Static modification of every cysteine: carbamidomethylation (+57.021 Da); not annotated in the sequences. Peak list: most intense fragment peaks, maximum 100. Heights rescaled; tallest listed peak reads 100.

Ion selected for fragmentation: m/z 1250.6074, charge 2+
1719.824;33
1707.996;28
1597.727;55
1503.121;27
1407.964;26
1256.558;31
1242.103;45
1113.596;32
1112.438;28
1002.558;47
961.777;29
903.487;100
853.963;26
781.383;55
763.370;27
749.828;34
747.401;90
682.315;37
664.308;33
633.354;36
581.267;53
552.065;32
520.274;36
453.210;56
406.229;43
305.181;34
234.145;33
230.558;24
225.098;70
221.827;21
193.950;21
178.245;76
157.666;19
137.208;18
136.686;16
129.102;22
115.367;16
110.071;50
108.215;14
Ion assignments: 234.145 (y2) | 305.181 (y3) | 406.229 (y4) | 520.274 (y5) | 633.354 (y6) | 747.401 (y7) | 903.487 (y9) | 1002.558 (y10) | 1719.824 (y16) | 225.098 (b2) | 453.210 (b4) | 581.267 (b5) | 682.315 (b6) | 781.383 (b7) | 1256.558 (b11) | 749.828 (b13^2) | 1597.727 (b14) | 129.102 (y1-H2O) | 1113.596 (y11-NH3) | 664.308 (b6-H2O) | 763.370 (b7-H2O) | 1242.103 (precursor-NH3^2) | 110.071 (immonium H)
Top hit: HSLDQTVESCVNQVGVNLNTASK
Chance of being right: 0.99
Bonds covered: 14 of 22; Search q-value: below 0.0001

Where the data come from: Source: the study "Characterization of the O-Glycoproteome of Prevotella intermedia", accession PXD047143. Sample source (organism): Prevotella intermedia ATCC 25611 = DSM 20706. The sample: strain: ATCC 25611. Proteolysis: trypsin. The instrument used was Orbitrap Fusion Lumos.